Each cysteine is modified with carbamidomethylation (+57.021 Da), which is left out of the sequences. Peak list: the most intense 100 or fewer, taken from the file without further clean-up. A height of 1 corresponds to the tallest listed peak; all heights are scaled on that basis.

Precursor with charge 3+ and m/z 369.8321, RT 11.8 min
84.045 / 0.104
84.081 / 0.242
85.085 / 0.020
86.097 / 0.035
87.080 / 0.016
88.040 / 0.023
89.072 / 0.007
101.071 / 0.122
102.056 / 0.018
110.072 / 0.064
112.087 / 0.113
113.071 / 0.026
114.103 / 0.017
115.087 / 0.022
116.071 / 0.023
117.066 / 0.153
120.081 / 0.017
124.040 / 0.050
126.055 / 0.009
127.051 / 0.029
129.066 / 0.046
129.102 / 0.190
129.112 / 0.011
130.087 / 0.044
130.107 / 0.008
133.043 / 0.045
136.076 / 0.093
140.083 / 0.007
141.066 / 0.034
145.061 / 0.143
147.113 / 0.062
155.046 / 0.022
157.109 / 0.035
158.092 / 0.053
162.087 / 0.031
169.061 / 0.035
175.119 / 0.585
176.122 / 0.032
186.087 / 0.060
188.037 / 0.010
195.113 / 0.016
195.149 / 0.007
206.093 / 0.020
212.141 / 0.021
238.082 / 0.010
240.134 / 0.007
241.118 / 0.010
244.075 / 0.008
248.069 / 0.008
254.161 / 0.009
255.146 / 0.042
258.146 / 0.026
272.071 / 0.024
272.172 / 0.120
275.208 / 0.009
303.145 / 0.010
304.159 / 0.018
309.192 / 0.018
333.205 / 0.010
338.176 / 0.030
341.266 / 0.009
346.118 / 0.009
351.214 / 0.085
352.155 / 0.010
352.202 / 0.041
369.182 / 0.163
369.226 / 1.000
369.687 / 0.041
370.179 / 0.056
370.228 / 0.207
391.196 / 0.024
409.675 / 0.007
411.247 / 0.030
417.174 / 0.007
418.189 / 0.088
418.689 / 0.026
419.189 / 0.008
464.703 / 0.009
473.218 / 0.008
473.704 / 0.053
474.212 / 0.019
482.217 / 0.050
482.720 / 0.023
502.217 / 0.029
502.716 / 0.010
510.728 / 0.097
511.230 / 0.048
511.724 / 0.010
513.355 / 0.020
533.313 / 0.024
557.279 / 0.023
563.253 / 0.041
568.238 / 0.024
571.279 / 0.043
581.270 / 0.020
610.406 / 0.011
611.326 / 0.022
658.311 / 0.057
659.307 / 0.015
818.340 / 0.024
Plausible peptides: {"SGQCSCRPR": "high"}
PTMs: only the fixed ones
Elemental formula: C40H70N18O15S2
Calculated monoisotopic mass: 1106.4709 Da
Precursor error: +3.2 ppm
Matched intensity: 41%
Bonds covered: 6 of 8
Protein match: Laminin subunit alpha-5 (LAMA5, O15230)
Protein positions: 693-701
Precursor neutral mass: 1106.474 Da
Order taken from the database: S5-R7
Assignments: 84.045 -> Q-NH3 immonium, 101.071 -> Q immonium, 112.087 -> R-NH3 immonium, 117.066 -> a2, 127.051 -> b2-H2O, 129.112 -> R immonium, 133.043 -> C(cam) immonium, 145.061 -> b2, 157.109 -> y1-H2O, 158.092 -> y1-NH3, 175.119 -> y1, 176.122 -> y1 M+1, 186.087 -> GQ internal, 248.069 -> CS internal, 254.161 -> y2-H2O, 255.146 -> y2-NH3, 272.172 -> y2, 338.176 -> y5++, 346.118 -> GQC internal, 409.675 -> y6-NH3++, 411.247 -> y3-NH3, 418.189 -> y6++, 418.689 -> y6++ M+1, 419.189 -> y6++ M+2, 473.218 -> y7-H2O++, 473.704 -> y7-NH3++, 482.217 -> y7++, 482.720 -> y7++ M+1, 502.217 -> y8-NH3++, 502.716 -> y8-NH3++ M+1, 510.728 -> y8++, 511.230 -> y8++ M+1, 571.279 -> y4-NH3, 658.311 -> y5-NH3, 818.340 -> y6-NH3

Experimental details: The sample material stems from Homo sapiens. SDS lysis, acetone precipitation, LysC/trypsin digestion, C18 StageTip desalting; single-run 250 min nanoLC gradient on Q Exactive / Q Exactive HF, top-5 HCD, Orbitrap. Proteins were cut into peptides with trypsin. Note that fragmentation was by HCD.